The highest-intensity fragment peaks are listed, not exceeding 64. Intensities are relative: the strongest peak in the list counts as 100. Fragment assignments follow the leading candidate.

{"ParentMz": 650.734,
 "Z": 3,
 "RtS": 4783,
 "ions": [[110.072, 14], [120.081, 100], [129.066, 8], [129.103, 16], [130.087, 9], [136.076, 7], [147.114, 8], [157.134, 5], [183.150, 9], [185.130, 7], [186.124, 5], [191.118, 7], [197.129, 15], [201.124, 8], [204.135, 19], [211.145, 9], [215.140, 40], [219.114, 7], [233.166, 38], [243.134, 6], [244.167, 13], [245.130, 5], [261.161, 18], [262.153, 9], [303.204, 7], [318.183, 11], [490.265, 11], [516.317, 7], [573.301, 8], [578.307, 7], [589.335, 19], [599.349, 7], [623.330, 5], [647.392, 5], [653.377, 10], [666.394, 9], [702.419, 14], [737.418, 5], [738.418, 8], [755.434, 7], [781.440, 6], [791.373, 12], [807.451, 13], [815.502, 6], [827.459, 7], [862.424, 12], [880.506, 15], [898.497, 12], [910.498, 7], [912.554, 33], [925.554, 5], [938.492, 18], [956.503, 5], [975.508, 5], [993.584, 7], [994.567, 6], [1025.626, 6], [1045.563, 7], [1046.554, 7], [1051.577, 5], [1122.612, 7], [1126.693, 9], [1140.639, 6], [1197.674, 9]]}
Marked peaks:
m/z 120.081: immonium F
m/z 233.166: a2
m/z 912.554: y8
m/z 589.335: y5
m/z 261.161: b2
m/z 702.419: y6
m/z 110.072: immonium H
m/z 490.265: y4
m/z 1126.693: y10
m/z 262.153: y2
m/z 815.502: y7
m/z 925.554: b8
Top candidate: LFLSILHTIPLIVVESR, probability 0.99
Modifications: none | Elemental formula: C93H156N22O23 | Monoisotopic mass: 1949.1714 Da | Share of listed intensity explained: 37% | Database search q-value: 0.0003 | Observed mass: 1949.180 Da | Stretches of unproven order: L1-F2, L3-H7, V14-E15, S16-R17
Probable co-eluting peptide: EIANGRLAMLAFLGFIVQHNVVGK (4+, m/z 650.11): y1 147.114, y2 204.135, b2 243.134, y3 303.204, y5 516.317, y6 653.377, y7 781.440, y8 880.506, b9 956.503, y9 993.584, y11 1197.674

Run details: Protease for the digest: trypsin. Fragmentation by HCD.